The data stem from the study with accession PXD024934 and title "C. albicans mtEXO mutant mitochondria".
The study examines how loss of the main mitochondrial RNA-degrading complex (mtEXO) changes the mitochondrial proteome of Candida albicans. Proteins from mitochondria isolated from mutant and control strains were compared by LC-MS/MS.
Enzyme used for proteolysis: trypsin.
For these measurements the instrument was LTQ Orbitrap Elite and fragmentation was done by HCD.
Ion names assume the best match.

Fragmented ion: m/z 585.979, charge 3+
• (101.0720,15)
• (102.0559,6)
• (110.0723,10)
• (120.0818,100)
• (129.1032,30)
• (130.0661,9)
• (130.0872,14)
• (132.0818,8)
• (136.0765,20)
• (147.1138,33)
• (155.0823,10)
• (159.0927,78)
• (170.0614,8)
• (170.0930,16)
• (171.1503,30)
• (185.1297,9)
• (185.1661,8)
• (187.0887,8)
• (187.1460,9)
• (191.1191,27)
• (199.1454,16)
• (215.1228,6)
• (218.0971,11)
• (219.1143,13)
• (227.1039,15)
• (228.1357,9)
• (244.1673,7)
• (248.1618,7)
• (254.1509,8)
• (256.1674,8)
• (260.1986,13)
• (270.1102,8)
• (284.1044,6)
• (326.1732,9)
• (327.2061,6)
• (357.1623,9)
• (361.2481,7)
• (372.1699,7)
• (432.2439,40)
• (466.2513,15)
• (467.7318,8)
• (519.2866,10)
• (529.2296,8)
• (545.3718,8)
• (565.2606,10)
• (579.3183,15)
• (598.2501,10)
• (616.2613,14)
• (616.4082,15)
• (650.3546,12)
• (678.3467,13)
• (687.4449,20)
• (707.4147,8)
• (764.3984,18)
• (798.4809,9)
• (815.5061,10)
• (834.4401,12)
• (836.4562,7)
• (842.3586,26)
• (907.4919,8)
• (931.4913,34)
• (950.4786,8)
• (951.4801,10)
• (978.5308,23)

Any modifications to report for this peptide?
None.

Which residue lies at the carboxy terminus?
Lysine [K].

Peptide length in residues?
Residue count: 18.

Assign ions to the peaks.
{"147.1138": "y1", "260.1986": "y2", "361.2481": "y3", "545.3718": "y5", "616.4082": "y6", "687.4449": "y7", "815.5061": "y8", "529.2296": "b6", "616.2613": "b7", "842.3586": "b9", "129.1032": "y1-H2O", "130.0872": "y1-NH3", "798.4809": "y8-NH3", "598.2501": "b7-H2O", "101.0720": "Imm-Q", "102.0559": "Imm-E"}

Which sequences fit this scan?
SPGDTASPEVQAAIATIK, probability 99%

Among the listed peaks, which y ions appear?
y1, y2, y3, y5, y6, y7 and y8.

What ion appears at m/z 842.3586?
mz=842.3586; ion=b9; description=the first 9 residues (SPGDTASPE), charge 1+

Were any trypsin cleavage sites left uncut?
Count: 0.